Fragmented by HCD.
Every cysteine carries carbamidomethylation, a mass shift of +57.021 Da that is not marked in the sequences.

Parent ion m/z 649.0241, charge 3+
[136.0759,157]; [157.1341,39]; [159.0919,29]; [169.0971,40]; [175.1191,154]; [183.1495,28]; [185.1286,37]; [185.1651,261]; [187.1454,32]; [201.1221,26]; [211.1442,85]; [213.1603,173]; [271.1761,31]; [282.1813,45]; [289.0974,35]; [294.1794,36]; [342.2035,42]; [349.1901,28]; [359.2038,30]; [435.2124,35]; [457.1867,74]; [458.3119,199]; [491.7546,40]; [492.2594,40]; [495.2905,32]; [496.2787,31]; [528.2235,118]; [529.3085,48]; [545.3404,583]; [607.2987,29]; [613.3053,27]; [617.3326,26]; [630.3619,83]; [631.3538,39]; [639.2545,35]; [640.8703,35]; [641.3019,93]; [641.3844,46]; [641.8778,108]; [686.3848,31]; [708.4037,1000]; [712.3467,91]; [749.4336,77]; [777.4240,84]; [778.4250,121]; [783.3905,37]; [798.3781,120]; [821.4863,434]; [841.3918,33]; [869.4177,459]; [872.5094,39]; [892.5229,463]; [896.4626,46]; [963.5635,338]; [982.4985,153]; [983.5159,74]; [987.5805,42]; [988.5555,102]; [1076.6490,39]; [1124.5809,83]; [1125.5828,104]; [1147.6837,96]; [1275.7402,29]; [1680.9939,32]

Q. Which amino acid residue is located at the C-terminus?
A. Arginine (R).

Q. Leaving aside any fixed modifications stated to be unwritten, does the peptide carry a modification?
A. The answer is no.

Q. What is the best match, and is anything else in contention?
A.
1. LVEPACGAALAAIYSGLLR 99%

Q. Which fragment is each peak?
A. 708.4037 = y6, 545.3404 = y5, 892.5229 = y8, 869.4177 = b9, 821.4863 = y7, 963.5635 = y9, 185.1651 = a2, 458.3119 = y4, 213.1603 = b2, 136.0759 = imm(Y), 175.1191 = y1, 982.4985 = b10, 798.3781 = b8, 528.2235 = internal-PACGAA, 1125.5828 = b12 iso1, 1147.6837 = y11, 1124.5809 = b12, 457.1867 = internal-PACGA, 342.2035 = b3, 169.0971 = internal-PA, 157.1341 = internal-AL-CO, 1076.6490 = y10, 185.1286 = internal-AL, 289.0974 = internal-ACG, 271.1761 = y2-NH3, 1275.7402 = y13

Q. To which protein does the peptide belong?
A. Serine dehydratase-like (SDSL, Q96GA7), residues 271 to 289.

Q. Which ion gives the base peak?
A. The ion at m/z 708.4037 is y6, corresponding to the last 6 residues (YSGLLR), charge 1+.

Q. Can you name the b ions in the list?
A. b2, b3, b8, b9, b10 and b12.

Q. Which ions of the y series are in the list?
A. y1, y4, y5, y6, y7, y8, y9, y10, y11 and y13.